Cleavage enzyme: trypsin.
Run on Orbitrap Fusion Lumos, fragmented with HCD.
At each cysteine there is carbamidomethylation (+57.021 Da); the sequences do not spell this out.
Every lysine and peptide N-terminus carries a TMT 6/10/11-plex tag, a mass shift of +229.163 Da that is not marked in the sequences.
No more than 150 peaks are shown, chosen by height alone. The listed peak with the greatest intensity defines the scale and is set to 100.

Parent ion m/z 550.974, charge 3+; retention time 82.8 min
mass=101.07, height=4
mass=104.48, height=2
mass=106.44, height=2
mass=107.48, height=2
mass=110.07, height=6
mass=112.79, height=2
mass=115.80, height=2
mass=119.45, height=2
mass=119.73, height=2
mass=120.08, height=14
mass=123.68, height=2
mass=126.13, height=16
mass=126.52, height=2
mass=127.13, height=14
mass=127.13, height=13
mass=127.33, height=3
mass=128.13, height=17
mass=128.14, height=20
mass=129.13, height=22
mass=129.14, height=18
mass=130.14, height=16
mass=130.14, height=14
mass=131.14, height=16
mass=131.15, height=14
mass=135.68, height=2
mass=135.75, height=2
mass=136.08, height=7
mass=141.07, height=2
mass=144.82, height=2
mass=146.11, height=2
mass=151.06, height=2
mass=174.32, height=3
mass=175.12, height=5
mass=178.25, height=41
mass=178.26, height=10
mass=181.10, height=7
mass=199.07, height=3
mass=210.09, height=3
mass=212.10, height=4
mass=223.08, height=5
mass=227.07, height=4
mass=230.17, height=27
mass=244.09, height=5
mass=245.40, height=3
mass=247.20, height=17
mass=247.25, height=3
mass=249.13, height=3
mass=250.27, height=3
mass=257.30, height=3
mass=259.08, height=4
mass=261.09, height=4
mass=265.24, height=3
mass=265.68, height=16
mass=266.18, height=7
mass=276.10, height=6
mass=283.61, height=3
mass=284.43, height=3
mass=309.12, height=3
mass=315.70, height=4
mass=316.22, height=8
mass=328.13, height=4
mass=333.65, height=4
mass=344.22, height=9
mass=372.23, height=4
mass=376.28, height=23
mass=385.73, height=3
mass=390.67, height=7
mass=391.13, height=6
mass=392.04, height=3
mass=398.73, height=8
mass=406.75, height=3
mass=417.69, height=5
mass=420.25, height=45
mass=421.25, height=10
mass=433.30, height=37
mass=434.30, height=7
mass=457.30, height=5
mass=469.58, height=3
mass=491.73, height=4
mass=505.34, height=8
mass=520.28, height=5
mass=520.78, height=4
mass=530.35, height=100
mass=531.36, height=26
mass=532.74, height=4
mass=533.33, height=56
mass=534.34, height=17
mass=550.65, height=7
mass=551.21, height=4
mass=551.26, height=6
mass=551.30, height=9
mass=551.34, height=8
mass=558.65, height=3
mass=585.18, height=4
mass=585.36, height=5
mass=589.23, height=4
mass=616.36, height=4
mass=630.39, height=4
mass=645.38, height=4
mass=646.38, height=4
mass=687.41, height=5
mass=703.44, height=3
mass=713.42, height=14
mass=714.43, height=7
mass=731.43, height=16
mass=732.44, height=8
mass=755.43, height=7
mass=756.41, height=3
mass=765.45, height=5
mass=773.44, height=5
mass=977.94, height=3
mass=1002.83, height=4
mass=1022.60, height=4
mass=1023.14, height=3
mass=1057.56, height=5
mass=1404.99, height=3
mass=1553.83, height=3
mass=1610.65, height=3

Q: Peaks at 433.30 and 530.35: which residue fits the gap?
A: A difference of 97.05 is observed; it matches proline (P), residue mass 97.05.

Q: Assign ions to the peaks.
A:
376.28 y1 +K
433.30 y2 +G
530.35 y3 +P
265.68 y3 2+
645.38 y4 +D
773.44 y5 +Q
420.25 b1 +W(kyn)
533.33 b2 +L
630.39 b3 +P
731.43 b4 +T
755.43 y5-H2O
756.41 y5-NH3
713.42 b4-H2O
1057.56 b7-CH4SO
505.34 a2
703.44 a4
244.09 QD internal
276.10 M(ox)Q internal
391.13 M(ox)QD internal
589.23 PTM(ox)QD internal
101.07 immonium Q
230.17 cleaved tag
126.13 tag reporter
127.13 tag reporter
127.13 tag reporter
128.13 tag reporter
128.14 tag reporter
129.13 tag reporter
129.14 tag reporter
130.14 tag reporter
130.14 tag reporter
131.14 tag reporter
131.15 tag reporter
266.18 y3 2+ isotope
421.25 b1 isotope
434.30 y2 isotope
531.36 y3 isotope
534.34 b2 isotope
714.43 b4-H2O isotope
732.44 b4 isotope

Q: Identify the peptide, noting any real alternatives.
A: W(kyn)LPTM(ox)QDPGK
How sure: fairly high

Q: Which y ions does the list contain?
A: y1, y2, y3, y4 and y5.